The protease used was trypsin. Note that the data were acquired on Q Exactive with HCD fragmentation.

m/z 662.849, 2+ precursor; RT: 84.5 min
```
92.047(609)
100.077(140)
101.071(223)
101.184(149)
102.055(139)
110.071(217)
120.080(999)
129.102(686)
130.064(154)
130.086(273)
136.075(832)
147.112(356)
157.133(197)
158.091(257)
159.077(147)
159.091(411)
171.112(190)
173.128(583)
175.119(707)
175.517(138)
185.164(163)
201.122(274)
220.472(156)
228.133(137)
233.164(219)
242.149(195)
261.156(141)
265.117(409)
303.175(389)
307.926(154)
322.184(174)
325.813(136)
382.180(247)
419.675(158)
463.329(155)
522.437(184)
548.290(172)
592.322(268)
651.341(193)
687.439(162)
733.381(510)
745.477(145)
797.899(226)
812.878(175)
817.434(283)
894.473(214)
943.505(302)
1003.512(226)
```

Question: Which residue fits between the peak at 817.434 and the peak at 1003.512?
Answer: Observed difference: 186.078. Matching residue: tryptophan (W). Residue mass: 186.079.

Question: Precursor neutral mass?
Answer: 1323.683 Da, found by subtracting 1.00728 from the m/z and multiplying the difference by 2.

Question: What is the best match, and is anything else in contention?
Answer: [Gln->pyro-Glu]-QNRPLPQWFR
Chance of being right: 98%

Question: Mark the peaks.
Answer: 175.12 y1; 322.18 y2; 733.38 y5; 943.51 y7; 382.18 b3; 592.32 b5; 817.43 b7; 1003.51 b8; 158.09 y1-NH3; 101.07 immonium Q; 120.08 immonium F; 159.09 immonium W

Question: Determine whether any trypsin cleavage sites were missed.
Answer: Count: 0.

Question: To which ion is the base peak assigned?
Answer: m/z 120.080 is immonium F: the immonium ion of phenylalanine.